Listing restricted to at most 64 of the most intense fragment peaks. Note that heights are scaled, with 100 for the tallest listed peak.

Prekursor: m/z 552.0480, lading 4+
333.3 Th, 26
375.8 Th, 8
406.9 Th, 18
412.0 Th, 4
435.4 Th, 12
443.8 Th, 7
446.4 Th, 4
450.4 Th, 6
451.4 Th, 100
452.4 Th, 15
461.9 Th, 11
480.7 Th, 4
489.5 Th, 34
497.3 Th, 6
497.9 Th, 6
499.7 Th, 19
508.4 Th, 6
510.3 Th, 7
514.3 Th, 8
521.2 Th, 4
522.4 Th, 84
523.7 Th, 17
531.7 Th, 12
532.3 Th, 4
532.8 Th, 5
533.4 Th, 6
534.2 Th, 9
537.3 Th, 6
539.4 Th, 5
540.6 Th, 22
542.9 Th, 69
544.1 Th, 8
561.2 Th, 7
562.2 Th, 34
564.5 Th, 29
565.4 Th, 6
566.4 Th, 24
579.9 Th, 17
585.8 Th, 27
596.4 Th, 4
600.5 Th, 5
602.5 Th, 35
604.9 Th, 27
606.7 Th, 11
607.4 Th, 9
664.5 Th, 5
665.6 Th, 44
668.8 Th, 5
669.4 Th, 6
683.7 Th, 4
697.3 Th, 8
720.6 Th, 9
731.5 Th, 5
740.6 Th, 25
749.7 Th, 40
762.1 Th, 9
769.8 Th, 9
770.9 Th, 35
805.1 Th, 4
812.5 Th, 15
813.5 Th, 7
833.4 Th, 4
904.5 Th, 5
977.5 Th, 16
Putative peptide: (tmtpro)-NFVFGQSGAGNNWAK(tmtpro)
How sure: very strong, 99%
PTMs: a TMTpro tag on the N-terminus and a TMTpro tag on K15; Elemental formula: C88[13C]14H151N23[15N]4O27; Theoretical neutral mass: 2204.1624 Da; Cleavages seen: 9 of 14; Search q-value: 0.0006; Order not fixed by the main ion series: N1-F2, G5-Q6, G8-A9, G10-N12
Interpreted peaks:
333.3 Th, 26 ?
375.8 Th, 8 ?
406.9 Th, 18 ?
412.0 Th, 4 ?
435.4 Th, 12 ?
443.8 Th, 7 ?
446.4 Th, 4 ?
450.4 Th, 6 ?
451.4 Th, 100 y1
452.4 Th, 15 y1 isotope
461.9 Th, 11 ?
480.7 Th, 4 ?
489.5 Th, 34 ?
497.3 Th, 6 y6(2+)
497.9 Th, 6 ?
499.7 Th, 19 ?
508.4 Th, 6 ?
510.3 Th, 7 ?
514.3 Th, 8 ?
521.2 Th, 4 ?
522.4 Th, 84 y2
523.7 Th, 17 ?
531.7 Th, 12 ?
532.3 Th, 4 ?
532.8 Th, 5 ?
533.4 Th, 6 ?
534.2 Th, 9 ?
537.3 Th, 6 ?
539.4 Th, 5 ?
540.6 Th, 22 ?
542.9 Th, 69 b7(2+)
544.1 Th, 8 ?
561.2 Th, 7 ?
562.2 Th, 34 ?
564.5 Th, 29 ?
565.4 Th, 6 ?
566.4 Th, 24 b2
579.9 Th, 17 ?
585.8 Th, 27 ?
596.4 Th, 4 ?
600.5 Th, 5 ?
602.5 Th, 35 ?
604.9 Th, 27 y9(2+)
606.7 Th, 11 ?
607.4 Th, 9 ?
664.5 Th, 5 ?
665.6 Th, 44 ?
668.8 Th, 5 ?
669.4 Th, 6 ?
683.7 Th, 4 ?
697.3 Th, 8 ?
720.6 Th, 9 ?
731.5 Th, 5 ?
740.6 Th, 25 b12-H2O(2+)
749.7 Th, 40 b12(2+)
762.1 Th, 9 y12-H2O(2+)
769.8 Th, 9 ?
770.9 Th, 35 y12(2+)
805.1 Th, 4 ?
812.5 Th, 15 b4
813.5 Th, 7 b4 isotope
833.4 Th, 4 ?
904.5 Th, 5 ?
977.5 Th, 16 ?

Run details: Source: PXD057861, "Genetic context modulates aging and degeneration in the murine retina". The sample derives from Mus musculus. Experimental condition: material: retina; mixed conditions: nine mouse strains at 4, 12 and 18 months, both sexes, plus pooled carrier channel. Digested with trypsin. MS instrument: Orbitrap Eclipse | fragmentation: CID. Expect fragment mass errors of up to 0.5 m/z.